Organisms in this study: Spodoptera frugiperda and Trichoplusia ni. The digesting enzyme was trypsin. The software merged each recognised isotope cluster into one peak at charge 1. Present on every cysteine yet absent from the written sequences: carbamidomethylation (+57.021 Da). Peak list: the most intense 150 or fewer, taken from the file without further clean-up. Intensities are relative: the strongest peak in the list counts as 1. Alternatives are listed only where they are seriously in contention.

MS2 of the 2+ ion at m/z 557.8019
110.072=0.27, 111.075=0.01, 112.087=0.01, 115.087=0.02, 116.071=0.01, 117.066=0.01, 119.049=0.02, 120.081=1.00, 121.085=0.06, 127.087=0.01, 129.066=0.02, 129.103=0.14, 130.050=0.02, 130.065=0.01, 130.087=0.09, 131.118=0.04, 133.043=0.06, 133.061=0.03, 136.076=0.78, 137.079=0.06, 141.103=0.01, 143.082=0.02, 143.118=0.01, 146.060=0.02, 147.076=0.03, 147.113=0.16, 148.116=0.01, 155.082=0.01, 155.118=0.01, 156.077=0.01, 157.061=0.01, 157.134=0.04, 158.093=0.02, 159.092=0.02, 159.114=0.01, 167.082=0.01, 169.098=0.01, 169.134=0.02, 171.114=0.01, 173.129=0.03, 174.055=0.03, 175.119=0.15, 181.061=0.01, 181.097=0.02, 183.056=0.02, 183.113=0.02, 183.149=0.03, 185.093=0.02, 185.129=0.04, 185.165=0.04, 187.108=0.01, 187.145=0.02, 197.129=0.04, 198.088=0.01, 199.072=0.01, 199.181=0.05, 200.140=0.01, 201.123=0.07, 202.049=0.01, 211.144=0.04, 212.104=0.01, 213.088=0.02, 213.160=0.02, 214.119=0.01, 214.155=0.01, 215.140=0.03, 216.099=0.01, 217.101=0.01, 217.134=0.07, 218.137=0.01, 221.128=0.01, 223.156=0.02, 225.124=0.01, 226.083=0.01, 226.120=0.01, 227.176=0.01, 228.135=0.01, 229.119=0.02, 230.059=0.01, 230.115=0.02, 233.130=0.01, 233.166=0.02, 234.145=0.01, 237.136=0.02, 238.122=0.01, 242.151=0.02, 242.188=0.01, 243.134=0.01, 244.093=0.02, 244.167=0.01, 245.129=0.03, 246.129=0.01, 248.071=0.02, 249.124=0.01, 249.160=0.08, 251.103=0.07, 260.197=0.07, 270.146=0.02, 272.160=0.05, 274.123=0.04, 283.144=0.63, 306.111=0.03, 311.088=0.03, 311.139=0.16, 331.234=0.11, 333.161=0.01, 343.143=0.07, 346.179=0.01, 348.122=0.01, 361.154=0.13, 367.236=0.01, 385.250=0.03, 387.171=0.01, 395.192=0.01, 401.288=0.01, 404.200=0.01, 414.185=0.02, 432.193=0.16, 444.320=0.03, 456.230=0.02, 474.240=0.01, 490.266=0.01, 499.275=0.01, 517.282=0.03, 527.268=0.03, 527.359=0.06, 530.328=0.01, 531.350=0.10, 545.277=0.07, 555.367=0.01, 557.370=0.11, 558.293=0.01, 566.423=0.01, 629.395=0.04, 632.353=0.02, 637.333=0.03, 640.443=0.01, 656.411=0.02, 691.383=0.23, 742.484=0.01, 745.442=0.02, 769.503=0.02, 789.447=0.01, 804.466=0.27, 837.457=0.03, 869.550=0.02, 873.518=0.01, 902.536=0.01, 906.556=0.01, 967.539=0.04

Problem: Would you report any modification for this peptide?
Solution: Nope.

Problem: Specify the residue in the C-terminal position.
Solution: That is lysine (K).

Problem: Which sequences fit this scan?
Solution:
* FYICSLALK (confidence 99%)

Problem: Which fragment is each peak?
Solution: 120.081: F immonium, 121.085: F immonium M+1, 129.103: y1-H2O, 130.087: y1-NH3, 133.043: C(cam) immonium, 136.076: Y immonium, 137.079: Y immonium M+1, 147.113: y1, 148.116: y1 M+1, 157.134: int. LA-CO, 173.129: int. SL-CO, 183.113: int. SL-H2O, 185.129: int. LA, 201.123: int. SL, 230.059: int. CS-H2O, 242.188: y2-H2O, 246.129: int. IC-CO, 248.071: int. CS, 260.197: y2, 272.160: int. SLA, 274.123: int. IC, 283.144: a2, 311.139: b2, 331.234: y3, 343.143: int. ICS-H2O, 361.154: int. ICS, 432.193: int. CSLA, 444.320: y4, 474.240: int. ICSL, 531.350: y5, 691.383: y6, 804.466: y7

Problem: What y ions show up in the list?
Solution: y1, y2, y3, y4, y5, y6 and y7.

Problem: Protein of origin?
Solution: glutamate synthase (NADH) (LOC118262156, A0A9R0EEA1, Spodoptera frugiperda), residues 183 to 191; the same sequence is also encoded elsewhere (other genes: 2).